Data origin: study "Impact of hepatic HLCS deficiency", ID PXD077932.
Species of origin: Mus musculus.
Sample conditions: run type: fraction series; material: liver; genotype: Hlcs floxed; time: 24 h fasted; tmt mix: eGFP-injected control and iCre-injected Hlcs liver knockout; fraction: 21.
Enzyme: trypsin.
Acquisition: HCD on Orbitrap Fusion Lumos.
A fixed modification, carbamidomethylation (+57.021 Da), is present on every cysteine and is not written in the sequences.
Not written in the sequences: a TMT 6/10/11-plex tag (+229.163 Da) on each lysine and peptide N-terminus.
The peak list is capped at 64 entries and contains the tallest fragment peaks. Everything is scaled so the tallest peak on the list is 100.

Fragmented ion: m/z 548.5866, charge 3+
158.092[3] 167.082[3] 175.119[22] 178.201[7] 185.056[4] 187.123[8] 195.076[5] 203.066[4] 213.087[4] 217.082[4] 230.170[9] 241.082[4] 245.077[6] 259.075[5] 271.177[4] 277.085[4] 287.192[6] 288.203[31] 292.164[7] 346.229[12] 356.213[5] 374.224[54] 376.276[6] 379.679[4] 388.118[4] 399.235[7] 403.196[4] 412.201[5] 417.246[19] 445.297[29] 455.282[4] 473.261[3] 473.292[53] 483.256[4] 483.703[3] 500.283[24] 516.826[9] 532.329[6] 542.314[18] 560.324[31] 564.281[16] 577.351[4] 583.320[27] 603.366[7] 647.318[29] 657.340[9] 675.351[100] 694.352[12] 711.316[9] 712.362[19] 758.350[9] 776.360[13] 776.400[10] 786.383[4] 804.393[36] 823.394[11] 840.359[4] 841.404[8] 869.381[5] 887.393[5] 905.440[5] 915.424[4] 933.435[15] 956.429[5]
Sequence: GSVSDEEM[+15.9949]M[+15.9949]ELR
Certainty: 0.99
Modifications: oxidation on M8 and oxidation on M9
Calculated monoisotopic mass: 1642.7381 Da
Matched intensity: 77%
Bonds covered: 11 of 11
Protein: Plastin-2 (Lcp1, Q61233)
Residues: 4-15
Measured neutral mass: 1642.738 Da
Residues whose order the peaks leave open: none
Peak identities: 675.35 (b5) | 374.22 (b2) | 473.29 (b3) | 804.39 (b6) | 560.32 (b4) | 288.20 (y2) | 647.32 (y5-CH4SO) | 445.30 (a3) | 500.28 (y4-CH4SO) | 175.12 (y1) | 417.25 (y3) | 542.31 (b4-H2O) | 564.28 (y4) | 933.44 (b7) | 776.36 (y6-CH4SO) | 346.23 (a2) | 776.40 (a6) | 657.34 (b5-H2O) | 711.32 (y5) | 230.17 (whole tag) | 399.24 (y3-H2O) | 532.33 (a4) | 287.19 (b1) | 245.08 (internal DE) | 259.08 (internal EM[+15.9949]-H2O) | 905.44 (a7) | 356.21 (b2-H2O) | 203.07 (internal SD) | 271.18 (y2-NH3) | 840.36 (y6) | 915.42 (b7-H2O) | 455.28 (b3-H2O) | 277.09 (internal EM[+15.9949]) | 185.06 (internal SD-H2O) | 786.38 (b6-H2O) | 217.08 (internal DE-CO) | 158.09 (y1-NH3)